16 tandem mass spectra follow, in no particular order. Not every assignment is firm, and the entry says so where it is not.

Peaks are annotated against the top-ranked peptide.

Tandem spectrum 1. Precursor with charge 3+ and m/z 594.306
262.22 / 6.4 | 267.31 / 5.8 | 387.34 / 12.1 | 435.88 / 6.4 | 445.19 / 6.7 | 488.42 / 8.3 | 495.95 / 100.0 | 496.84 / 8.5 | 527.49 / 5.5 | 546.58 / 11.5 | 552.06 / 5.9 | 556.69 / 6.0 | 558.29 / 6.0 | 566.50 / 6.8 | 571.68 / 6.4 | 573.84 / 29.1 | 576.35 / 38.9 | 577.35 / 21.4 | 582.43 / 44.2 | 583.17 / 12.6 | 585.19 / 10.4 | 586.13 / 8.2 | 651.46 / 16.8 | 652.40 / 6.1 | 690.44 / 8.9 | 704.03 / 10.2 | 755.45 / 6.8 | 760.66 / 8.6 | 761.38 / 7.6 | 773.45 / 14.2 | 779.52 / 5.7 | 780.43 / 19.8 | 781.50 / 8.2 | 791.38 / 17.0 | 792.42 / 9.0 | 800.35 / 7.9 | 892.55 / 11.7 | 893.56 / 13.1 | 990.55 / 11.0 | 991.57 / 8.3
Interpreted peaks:
262.22 y2+ +DK
488.42 y4+ +LL
651.46 y5+ +Y
780.43 y6+ +E
893.56 y7+ +L
990.55 y8+ +P
495.95 y8++
546.58 y9++ +T
690.44 b7+
791.38 b8+ +T
704.03 b13++
760.66 b14++ +L
761.38 y13-H2O++
773.45 b8-H2O+
387.34 b8-H2O++
435.88 b9-H2O++
652.40 y5+ isotope
781.50 y6+ isotope
792.42 b8+ isotope
991.57 y8+ isotope
Best match: AGIESMTTPLEYLLDK
Conf.: 0.90

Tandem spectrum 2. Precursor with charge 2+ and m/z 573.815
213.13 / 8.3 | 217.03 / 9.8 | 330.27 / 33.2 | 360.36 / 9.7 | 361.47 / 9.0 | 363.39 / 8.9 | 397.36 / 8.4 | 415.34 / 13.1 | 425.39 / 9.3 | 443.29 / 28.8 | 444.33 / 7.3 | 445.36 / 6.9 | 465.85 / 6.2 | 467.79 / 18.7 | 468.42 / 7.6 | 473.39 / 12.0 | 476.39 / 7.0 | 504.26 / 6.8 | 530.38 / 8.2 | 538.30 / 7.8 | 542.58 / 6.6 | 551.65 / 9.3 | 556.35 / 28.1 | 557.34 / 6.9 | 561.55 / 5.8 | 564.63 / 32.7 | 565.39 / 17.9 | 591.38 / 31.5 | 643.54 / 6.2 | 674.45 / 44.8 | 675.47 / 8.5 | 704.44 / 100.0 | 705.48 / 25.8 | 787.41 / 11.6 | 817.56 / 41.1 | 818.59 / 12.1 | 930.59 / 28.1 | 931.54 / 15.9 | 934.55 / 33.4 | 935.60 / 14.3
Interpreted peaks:
363.39 y3+ +SEK
476.39 y4+ +L
591.38 y5+ +D
704.44 y6+ +L
817.56 y7+ +I
930.59 y8+ +L
465.85 y8++
217.03 b2+ +TD
330.27 b3+ +L
443.29 b4+ +I
556.35 b5+ +L
425.39 b4-H2O+
538.30 b5-H2O+
415.34 a4+
643.54 a6+
564.63 precursor-H2O++
444.33 b4+ isotope
557.34 b5+ isotope
705.48 y6+ isotope
818.59 y7+ isotope
931.54 y8+ isotope
Best match: TDLILDLSEK
Conf.: 0.99

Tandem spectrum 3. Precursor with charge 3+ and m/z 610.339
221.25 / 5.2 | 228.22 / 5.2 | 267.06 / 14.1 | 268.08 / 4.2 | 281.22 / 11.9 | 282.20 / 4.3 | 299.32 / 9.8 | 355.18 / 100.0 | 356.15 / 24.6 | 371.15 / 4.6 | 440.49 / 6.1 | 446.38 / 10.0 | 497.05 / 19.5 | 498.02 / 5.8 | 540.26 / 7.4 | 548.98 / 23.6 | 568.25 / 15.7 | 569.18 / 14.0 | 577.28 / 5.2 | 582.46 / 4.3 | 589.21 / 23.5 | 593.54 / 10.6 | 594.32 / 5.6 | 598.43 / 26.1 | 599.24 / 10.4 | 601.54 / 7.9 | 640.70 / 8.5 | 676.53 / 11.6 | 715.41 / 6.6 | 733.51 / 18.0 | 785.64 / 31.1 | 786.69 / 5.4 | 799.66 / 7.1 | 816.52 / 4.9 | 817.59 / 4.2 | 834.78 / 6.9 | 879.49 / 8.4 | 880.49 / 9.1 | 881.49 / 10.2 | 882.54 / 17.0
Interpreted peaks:
267.06 y5++
676.53 y7+ +SG
733.51 y8+ +G
299.32 b3+ +IQG
882.54 b8+
548.98 b10++ +LT
785.64 b16++
715.41 y8-H2O+
816.52 y9-H2O+
281.22 b3-H2O+
640.70 b13-H2O++
Best match: IQGIEIIDLTGSGGNTLK
Conf.: 0.90

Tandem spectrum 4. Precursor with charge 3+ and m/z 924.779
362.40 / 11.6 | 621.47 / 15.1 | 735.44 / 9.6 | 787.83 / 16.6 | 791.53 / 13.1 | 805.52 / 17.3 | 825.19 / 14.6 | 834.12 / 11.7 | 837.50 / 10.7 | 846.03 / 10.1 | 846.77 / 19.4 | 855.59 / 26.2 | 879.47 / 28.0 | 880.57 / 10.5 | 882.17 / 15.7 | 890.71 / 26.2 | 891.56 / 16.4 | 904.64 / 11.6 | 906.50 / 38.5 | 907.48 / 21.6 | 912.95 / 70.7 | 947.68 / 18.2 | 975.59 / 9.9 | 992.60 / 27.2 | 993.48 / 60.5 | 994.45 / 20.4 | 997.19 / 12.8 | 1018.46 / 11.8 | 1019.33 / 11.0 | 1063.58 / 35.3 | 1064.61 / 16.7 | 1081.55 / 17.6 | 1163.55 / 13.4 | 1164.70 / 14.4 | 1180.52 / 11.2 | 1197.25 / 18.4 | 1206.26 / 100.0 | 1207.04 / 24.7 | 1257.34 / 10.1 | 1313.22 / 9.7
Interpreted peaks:
791.53 y7+
906.50 y8+ +D
993.48 y9+ +S
1163.55 y11+ +GL
855.59 y16++
947.68 y18++ +LA
997.19 y19++ +V
879.47 b9+
992.60 b10+ +L
1063.58 b11+ +A
1164.70 b12+ +T
805.52 b16++
834.12 b17++ +G
890.71 b18++ +L
1206.26 b24++
975.59 b10-NH3+
1197.25 b24-H2O++
880.57 b9+ isotope
907.48 y8+ isotope
994.45 y9+ isotope
1064.61 b11+ isotope
Best match: APSAPENLVLATNDDTGLSDSDNITNK
Conf.: 0.90

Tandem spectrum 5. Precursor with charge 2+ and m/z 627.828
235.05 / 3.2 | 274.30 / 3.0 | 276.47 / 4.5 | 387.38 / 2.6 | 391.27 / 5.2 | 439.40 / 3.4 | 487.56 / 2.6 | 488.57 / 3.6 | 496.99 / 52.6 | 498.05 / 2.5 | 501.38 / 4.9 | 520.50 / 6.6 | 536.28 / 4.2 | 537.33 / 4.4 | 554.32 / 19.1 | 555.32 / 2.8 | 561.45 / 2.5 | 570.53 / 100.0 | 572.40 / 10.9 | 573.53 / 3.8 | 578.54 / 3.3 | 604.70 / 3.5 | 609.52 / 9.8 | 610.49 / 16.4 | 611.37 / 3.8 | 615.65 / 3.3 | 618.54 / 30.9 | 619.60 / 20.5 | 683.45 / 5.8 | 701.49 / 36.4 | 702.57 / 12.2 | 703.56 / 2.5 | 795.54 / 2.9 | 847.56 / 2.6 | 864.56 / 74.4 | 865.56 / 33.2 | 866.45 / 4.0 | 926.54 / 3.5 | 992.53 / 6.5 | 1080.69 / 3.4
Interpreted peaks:
274.30 y2+ +VR
387.38 y3+ +I
501.38 y4+ +N
572.40 y5+ +A
701.49 y6+ +E
864.56 y7+ +Y
992.53 y8+ +K
496.99 y8++
570.53 y9++ +F
391.27 b3+ +DFK
554.32 b4+ +Y
1080.69 b9+
847.56 y7-NH3+
536.28 b4-H2O+
537.33 b4-NH3+
618.54 precursor-H2O++
573.53 y5+ isotope
702.57 y6+ isotope
865.56 y7+ isotope
Best match: DFKYEANIVR
Conf.: 0.99

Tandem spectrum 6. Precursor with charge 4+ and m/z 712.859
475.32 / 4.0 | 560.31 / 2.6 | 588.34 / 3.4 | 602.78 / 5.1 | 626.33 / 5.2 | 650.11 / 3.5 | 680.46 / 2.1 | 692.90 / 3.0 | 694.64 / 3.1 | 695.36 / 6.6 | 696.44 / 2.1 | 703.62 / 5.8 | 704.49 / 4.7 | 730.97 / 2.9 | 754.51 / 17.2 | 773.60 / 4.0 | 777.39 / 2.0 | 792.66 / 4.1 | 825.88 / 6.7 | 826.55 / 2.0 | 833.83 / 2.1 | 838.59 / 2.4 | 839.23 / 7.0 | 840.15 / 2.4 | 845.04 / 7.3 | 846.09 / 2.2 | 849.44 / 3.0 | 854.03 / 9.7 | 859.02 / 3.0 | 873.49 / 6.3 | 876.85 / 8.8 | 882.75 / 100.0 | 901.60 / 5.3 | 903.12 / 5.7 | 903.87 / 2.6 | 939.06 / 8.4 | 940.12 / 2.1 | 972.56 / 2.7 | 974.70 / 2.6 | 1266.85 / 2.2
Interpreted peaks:
475.32 y5+
588.34 y6+ +I
773.60 y8+ +NA
972.56 y10+ +AQ
854.03 b16++
939.06 b18++ +VA
974.70 b19++ +A
1266.85 b25++
882.75 b26+++ +I
876.85 b26-H2O+++ or b26-NH3+++
Best match: M[+15.9949]KTDASTNANNKVDAEVAAQNAITGIGK
Conf.: 0.90

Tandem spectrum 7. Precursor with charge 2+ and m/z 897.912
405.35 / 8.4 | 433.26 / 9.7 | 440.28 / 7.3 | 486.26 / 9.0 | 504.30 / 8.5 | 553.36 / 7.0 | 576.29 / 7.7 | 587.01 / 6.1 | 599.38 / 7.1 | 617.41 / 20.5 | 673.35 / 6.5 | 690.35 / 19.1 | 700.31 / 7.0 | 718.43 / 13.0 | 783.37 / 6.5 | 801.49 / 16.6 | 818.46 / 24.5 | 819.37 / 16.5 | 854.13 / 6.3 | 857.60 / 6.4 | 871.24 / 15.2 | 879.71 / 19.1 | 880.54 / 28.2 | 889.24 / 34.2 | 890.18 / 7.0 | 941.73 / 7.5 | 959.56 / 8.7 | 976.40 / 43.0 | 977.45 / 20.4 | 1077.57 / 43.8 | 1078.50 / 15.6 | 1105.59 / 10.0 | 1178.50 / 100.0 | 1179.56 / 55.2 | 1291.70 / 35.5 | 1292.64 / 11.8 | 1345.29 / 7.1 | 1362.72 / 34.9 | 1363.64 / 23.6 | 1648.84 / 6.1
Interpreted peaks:
576.29 y5+
690.35 y6+ +N
818.46 y7+ +Q
976.40 y9+ +SA
1077.57 y10+ +T
1178.50 y11+ +T
1291.70 y12+ +I
1362.72 y13+ +A
433.26 b4+
504.30 b5+ +A
617.41 b6+ +I
718.43 b7+ +T
1105.59 b11+
1648.84 b16+
673.35 y6-NH3+
486.26 b5-H2O+
599.38 b6-H2O+
700.31 b7-H2O+
801.49 b8-H2O+
959.56 b10-H2O+
405.35 a4+
889.24 precursor-H2O++
1078.50 y10+ isotope
1179.56 y11+ isotope
1292.64 y12+ isotope
1363.64 y13+ isotope
Best match: GM[+15.9949]DIAITTSAQNNEDAK
Conf.: 0.99

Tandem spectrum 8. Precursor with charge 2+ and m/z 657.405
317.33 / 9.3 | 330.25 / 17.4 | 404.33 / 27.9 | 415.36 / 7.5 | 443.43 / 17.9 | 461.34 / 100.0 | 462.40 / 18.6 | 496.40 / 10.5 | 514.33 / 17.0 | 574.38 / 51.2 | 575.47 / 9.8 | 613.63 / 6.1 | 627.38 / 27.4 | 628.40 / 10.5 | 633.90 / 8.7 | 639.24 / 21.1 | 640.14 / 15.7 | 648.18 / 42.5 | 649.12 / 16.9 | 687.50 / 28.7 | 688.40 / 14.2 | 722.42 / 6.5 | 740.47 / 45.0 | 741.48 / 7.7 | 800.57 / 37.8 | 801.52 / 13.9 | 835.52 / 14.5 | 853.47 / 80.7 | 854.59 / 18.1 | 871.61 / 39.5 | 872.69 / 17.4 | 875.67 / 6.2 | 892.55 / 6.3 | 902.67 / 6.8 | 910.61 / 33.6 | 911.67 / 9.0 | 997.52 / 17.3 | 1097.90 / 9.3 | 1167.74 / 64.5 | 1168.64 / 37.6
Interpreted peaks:
317.33 y3+ +GIK
404.33 y4+ +S
461.34 y5+ +G
574.38 y6+ +L
687.50 y7+ +L
800.57 y8+ +I
871.61 y9+ +A
1097.90 y11+ +LL
330.25 b3+ +TDL
443.43 b4+ +L
514.33 b5+ +A
627.38 b6+ +I
740.47 b7+ +L
853.47 b8+ +L
910.61 b9+ +G
997.52 b10+ +S
1167.74 b12+ +GI
496.40 b5-H2O+
722.42 b7-H2O+
835.52 b8-H2O+
892.55 b9-H2O+
415.36 a4+
648.18 precursor-H2O++
462.40 y5+ isotope
575.47 y6+ isotope
628.40 b6+ isotope
688.40 y7+ isotope
741.48 b7+ isotope
801.52 y8+ isotope
872.69 y9+ isotope
911.67 b9+ isotope
1168.64 b12+ isotope
Best match: TDLLAILLGSGIK
Conf.: 0.99

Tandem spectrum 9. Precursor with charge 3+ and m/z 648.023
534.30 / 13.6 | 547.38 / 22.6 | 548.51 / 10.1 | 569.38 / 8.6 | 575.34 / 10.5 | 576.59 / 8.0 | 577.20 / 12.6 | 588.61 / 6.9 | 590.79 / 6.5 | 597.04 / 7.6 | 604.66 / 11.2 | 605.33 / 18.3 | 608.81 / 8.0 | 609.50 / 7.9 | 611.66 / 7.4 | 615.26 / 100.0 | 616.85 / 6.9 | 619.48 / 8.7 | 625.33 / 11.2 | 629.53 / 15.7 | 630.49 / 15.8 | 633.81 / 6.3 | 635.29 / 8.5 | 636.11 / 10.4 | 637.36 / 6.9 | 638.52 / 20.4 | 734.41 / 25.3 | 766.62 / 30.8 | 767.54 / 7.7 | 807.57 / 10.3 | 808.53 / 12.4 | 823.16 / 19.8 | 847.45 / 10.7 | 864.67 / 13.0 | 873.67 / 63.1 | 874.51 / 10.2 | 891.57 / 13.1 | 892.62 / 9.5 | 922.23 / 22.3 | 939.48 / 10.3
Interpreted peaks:
534.30 y6+
605.33 y7+ +A
734.41 y8+ +E
847.45 y9+ +I
588.61 y12++ +KAE
766.62 y15++ +NEL
823.16 y16++ +L
873.67 y17++ +T
922.23 y18++ +P
615.26 y18+++
Best match: VPTLNELKAEIEASTAAGK
Conf.: 0.99

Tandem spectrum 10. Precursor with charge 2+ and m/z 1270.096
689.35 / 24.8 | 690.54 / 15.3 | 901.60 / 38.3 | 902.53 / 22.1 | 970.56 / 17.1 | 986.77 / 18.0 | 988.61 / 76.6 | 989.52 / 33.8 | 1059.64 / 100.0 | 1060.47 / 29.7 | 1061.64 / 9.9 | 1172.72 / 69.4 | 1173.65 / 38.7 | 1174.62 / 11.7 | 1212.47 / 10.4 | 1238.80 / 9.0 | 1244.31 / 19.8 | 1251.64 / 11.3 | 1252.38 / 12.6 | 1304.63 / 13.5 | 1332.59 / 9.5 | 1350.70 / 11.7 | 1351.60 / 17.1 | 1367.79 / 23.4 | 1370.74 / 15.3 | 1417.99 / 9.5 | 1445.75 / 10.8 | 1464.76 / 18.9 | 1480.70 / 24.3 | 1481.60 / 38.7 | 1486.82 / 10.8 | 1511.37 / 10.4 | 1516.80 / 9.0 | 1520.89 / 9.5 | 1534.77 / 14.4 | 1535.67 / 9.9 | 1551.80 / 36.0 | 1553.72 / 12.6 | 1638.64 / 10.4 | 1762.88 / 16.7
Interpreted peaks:
689.35 y7+
901.60 y9+ +PD
988.61 y10+ +S
1059.64 y11+ +A
1172.72 y12+ +I
1370.74 y14+ +VV
1762.88 y17+ +NYD
1367.79 b12+
1480.70 b13+ +I
1551.80 b14+ +A
1638.64 b15+ +S
970.56 y10-H2O+
1251.64 b11-NH3+
1350.70 b12-NH3+
1534.77 b14-NH3+
902.53 y9+ isotope
989.52 y10+ isotope
1060.47 y11+ isotope
1173.65 y12+ isotope
1535.67 b14-NH3+ isotope
Best match: TM[+15.9949]QDGDLNYDVVIASPDAMGVVGR
Conf.: 0.90

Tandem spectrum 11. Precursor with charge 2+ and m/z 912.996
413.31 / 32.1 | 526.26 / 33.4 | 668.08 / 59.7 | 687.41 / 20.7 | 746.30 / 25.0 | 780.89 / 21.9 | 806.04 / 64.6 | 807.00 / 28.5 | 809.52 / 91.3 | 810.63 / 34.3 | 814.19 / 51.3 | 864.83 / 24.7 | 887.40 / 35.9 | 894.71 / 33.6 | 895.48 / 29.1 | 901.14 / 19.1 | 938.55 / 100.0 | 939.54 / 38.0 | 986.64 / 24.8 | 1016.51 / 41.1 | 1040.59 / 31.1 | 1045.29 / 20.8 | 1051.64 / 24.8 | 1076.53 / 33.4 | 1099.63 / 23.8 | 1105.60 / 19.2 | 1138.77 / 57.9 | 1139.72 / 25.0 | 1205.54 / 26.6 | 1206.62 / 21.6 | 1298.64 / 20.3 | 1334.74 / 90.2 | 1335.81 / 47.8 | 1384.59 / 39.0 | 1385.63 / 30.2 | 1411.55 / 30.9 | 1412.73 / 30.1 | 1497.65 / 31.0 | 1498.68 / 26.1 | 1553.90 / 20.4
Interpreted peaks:
809.52 y7+
938.55 y8+ +E
1051.64 y9+ +I
526.26 y9++
1138.77 y10+ +S
1334.74 y12+ +PV
668.08 y12++
814.19 y14++ +YE
687.41 b6+
887.40 b8+ +SI
1016.51 b9+ +E
1553.90 b14+
746.30 a7+
1298.64 a12+
810.63 y7+ isotope
939.54 y8+ isotope
1139.72 y10+ isotope
1335.81 y12+ isotope
Best match: VVYEPVSIEPNVNIPR
Conf.: 0.90

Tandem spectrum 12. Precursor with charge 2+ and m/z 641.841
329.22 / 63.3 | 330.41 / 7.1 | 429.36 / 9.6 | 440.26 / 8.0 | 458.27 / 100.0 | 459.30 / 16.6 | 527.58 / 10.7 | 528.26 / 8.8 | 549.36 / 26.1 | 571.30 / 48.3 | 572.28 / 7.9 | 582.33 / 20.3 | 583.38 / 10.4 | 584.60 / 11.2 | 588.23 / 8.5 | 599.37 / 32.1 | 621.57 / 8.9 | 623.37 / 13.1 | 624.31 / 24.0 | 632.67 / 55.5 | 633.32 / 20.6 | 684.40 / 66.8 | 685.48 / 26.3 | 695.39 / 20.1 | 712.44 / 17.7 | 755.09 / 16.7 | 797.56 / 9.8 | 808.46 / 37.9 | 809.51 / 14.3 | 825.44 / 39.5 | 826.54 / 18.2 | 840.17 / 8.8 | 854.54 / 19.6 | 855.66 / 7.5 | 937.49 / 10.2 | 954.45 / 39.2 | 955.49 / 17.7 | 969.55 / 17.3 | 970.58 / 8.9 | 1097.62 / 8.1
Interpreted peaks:
329.22 y3+ +PGR
458.27 y4+ +E
571.30 y5+ +I
684.40 y6+ +L
797.56 y7+ +I
854.54 y8+ +G
969.55 y9+ +D
1097.62 y10+ +Q
549.36 y10++
599.37 b6+
712.44 b7+ +L
825.44 b8+ +I
954.45 b9+ +E
440.26 y4-H2O+
582.33 b6-NH3+
695.39 b7-NH3+
808.46 b8-NH3+
937.49 b9-NH3+
632.67 precursor-H2O++
459.30 y4+ isotope
572.28 y5+ isotope
583.38 b6-NH3+ isotope
685.48 y6+ isotope
809.51 b8-NH3+ isotope
826.54 b8+ isotope
855.66 y8+ isotope
955.49 b9+ isotope
970.58 y9+ isotope
Best match: NAQDGILIEPGR
Conf.: 0.99

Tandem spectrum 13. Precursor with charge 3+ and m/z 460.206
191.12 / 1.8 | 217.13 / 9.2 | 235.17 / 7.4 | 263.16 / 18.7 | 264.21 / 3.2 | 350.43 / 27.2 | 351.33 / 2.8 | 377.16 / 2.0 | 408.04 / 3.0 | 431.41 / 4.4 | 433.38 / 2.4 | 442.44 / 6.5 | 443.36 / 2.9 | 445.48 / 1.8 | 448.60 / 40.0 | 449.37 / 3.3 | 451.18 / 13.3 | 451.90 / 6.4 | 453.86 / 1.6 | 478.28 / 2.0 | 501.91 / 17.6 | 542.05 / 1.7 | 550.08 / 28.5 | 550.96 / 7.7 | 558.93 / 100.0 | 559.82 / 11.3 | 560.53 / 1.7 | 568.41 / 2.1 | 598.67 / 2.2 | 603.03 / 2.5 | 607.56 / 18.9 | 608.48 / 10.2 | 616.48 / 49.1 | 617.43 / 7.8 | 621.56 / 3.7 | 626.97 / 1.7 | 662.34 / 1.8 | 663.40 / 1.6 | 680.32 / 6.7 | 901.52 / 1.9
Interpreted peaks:
431.41 y4+
568.41 y5+ +H
350.43 y6++ +M
408.04 y7++ +D
901.52 y8+ +S
451.18 y8++
501.91 y9++ +T
558.93 y10++ +N
616.48 y11++ +D
263.16 b2+ +FD
377.16 b3+ +N
478.28 b4+ +T
680.32 b6+ +SD
442.44 y8-H2O++
550.08 y10-H2O++
235.17 a2+
Best match: FDNTSDMHGNIK
Conf.: 0.99

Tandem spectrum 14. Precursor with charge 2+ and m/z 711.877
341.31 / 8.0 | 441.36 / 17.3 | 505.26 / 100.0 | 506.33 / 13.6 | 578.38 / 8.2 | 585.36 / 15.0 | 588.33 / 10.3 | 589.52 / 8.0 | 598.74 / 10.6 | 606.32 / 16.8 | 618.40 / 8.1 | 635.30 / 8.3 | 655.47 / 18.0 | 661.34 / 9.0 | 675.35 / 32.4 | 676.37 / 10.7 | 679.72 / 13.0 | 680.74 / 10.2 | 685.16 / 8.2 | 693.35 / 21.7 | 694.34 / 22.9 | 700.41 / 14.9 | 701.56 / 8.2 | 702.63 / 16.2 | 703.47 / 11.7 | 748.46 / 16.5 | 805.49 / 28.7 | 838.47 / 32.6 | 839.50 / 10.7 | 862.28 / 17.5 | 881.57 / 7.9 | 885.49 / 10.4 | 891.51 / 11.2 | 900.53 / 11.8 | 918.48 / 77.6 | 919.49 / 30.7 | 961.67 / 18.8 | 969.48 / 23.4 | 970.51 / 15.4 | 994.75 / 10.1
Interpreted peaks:
505.26 y4+
618.40 y5+ +I
675.35 y6+ +G
838.47 y7+ +Y
969.48 y8+ +M
655.47 y12++
341.31 b4+
585.36 b6+ +LM
748.46 b7+ +Y
805.49 b8+ +G
918.48 b9+ +I
900.53 b9-H2O+
506.33 y4+ isotope
676.37 y6+ isotope
839.50 y7+ isotope
919.49 b9+ isotope
970.51 y8+ isotope
Best match: IGGLLMYGIPNM[+15.9949]K
Conf.: 0.99

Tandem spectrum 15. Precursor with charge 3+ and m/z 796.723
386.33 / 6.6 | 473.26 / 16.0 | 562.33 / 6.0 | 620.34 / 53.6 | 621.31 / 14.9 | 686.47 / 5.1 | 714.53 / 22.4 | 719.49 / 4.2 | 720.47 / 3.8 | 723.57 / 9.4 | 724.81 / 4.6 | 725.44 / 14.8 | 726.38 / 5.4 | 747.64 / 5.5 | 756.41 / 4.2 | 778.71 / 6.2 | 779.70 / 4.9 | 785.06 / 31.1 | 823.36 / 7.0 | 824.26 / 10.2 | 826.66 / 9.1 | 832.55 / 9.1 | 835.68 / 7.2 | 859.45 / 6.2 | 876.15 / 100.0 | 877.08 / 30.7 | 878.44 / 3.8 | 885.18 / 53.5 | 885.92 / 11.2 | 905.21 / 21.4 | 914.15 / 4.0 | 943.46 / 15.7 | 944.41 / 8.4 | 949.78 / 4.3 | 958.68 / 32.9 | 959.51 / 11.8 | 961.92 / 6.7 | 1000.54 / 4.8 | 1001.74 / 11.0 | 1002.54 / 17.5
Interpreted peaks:
386.33 y3+ +PNR
473.26 y4+ +S
620.34 y5+ +F
719.49 y6+ +V
723.57 y14++
832.55 y16++ +SM
914.15 y17++ +Y
562.33 b5+
725.44 b6+ +Y
943.46 b8+ +SM
1000.54 b9+ +G
756.41 b14++
785.06 b15++ +G
885.18 b17++ +TV
958.68 b18++ +F
859.45 y8-H2O+
714.53 y14-H2O++
905.21 y17-H2O++
826.66 b16-H2O++
876.15 b17-H2O++
621.31 y5+ isotope
726.38 b6+ isotope
944.41 b8+ isotope
Best match: IGDYLYSMGPVDSLGTVFSPNR
Conf.: 0.90

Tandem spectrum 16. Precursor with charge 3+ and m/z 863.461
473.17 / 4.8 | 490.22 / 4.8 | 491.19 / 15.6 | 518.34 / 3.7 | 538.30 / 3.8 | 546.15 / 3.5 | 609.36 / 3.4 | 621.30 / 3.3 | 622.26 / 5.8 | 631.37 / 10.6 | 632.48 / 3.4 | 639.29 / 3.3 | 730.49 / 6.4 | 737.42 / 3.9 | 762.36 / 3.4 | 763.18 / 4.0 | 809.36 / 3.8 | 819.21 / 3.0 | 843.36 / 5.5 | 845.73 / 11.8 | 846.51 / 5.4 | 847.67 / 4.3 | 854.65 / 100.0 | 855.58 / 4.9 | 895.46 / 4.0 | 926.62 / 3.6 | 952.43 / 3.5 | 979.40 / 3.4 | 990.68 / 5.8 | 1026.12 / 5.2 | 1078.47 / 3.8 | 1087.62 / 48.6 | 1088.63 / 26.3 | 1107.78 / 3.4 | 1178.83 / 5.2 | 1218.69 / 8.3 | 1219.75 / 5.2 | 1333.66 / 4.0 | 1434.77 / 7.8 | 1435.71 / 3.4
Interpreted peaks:
538.30 y4+
609.36 y5+ +A
737.42 y7+ +GA
952.43 y10+ +GGT
762.36 b15++
819.21 b16++ +L
926.62 b19++ +GGT
990.68 b21++ +GA
1026.12 b22++ +A
1107.78 b23++ +Y
Best match: TIIEDNIDILVVGAGLGGTGAAYEAR
Conf.: 0.60
Other contenders: anything else 0.40

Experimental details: The study's record names Bathymodiolus thermophilus and Bathymodiolus azoricus. The sample: material: gill tissue. The peptides result from digestion with trypsin. Low-resolution MS/MS; allow 0.5 m/z on fragment masses.